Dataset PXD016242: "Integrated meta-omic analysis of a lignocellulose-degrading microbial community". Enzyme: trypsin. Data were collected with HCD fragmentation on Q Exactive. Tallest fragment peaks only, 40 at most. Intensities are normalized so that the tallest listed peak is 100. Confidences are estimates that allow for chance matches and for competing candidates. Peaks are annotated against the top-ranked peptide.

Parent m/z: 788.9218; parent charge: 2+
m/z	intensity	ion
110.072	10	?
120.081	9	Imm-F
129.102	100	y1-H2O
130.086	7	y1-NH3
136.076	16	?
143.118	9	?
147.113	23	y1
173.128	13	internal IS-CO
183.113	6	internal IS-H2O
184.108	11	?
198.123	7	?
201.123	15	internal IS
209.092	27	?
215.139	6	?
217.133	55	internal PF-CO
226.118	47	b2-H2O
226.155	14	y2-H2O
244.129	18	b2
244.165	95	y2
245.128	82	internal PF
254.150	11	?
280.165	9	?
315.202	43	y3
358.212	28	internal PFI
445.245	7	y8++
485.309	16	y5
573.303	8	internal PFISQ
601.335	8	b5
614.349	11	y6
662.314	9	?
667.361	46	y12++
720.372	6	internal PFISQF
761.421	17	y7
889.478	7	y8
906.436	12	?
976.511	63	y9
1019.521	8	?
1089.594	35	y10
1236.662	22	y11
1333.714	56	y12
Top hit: DKPFISQFEGIAPK
Chance of being right: 99%
Modifications: none
Elemental formula: C74H113N17O21
Theoretical neutral mass: 1575.8297 Da
Precursor mass error: -0.4 ppm
Intensity explained: 86%
Backbone bonds with an ion: 11 of 13
Protein match: Ion-translocating oxidoreductase complex subunit G (rnfG, A3DI55)
Residues: 134-147
Observed mass: 1575.829 Da